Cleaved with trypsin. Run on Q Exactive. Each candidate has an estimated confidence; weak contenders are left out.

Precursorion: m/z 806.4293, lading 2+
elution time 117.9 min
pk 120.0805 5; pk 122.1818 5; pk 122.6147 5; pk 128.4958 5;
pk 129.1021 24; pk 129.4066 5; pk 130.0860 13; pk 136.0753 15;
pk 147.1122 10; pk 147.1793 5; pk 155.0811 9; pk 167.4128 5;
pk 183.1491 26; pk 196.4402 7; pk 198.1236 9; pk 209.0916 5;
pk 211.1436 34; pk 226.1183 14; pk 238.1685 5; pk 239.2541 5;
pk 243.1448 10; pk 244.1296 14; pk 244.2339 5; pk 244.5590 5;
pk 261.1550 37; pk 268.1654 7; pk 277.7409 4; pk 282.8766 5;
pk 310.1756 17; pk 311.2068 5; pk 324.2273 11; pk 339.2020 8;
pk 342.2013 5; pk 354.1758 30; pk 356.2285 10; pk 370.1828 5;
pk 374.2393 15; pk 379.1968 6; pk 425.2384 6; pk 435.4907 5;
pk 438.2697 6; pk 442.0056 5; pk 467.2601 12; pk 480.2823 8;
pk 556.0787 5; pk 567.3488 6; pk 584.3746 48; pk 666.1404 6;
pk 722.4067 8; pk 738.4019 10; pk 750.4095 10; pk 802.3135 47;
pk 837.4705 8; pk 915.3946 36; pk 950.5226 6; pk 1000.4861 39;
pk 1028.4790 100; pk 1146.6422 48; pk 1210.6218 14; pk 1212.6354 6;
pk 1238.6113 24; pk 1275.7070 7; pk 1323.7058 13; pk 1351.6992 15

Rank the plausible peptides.
[Acetyl]-GNRGMEDLIPLINK (very high)

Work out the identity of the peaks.
1028.4790 b9+
584.3746 y5+
802.3135 b7+
1000.4861 a9+
261.1550 y2+
915.3946 b8+
129.1021 y1-H2O+
1238.6113 b11+
374.2393 y3+
1351.6992 b12+
244.1296 y2-NH3+
1210.6218 a11+
130.0860 y1-NH3+
1323.7058 a12+
324.2273 internal-LIP
356.2285 y3-H2O+
243.1448 y2-H2O+
147.1122 y1+
438.2697 internal-PLIN
567.3488 y5-NH3+
342.2013 internal-DLI
370.1828 b3+
Probable co-eluting peptide: LPGAQPVEVLEAVYK (2+, m/z 806.95): b2+ 211.1436, b3+ 268.1654, y2+ 310.1756, b4+ 339.2020, b5+ 467.2601, y4+ 480.2823, y6+ 722.4067, y8+ 950.5226, y10+ 1146.6422